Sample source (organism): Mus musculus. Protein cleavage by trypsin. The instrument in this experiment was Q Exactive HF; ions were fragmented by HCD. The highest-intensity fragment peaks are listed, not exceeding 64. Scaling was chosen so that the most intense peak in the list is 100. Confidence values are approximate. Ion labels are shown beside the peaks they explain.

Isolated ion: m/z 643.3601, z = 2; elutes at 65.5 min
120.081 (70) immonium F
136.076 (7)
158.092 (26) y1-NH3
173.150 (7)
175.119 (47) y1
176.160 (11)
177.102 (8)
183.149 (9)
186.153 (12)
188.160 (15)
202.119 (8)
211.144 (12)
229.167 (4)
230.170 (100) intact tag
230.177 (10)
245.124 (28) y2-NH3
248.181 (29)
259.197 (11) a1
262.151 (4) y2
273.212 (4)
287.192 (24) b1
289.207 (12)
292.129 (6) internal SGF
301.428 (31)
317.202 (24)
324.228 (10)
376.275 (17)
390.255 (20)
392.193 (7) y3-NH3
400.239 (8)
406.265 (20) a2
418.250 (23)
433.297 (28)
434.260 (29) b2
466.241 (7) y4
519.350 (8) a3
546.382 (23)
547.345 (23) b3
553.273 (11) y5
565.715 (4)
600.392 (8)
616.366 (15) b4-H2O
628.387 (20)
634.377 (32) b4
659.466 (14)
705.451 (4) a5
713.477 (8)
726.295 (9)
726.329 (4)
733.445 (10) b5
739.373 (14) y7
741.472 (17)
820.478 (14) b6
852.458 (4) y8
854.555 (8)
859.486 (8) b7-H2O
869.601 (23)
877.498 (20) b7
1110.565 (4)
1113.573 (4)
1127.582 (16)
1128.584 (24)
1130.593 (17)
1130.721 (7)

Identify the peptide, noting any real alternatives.
1) [TMT6plex]-GFISVSGFSR 99%

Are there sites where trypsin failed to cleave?
None present.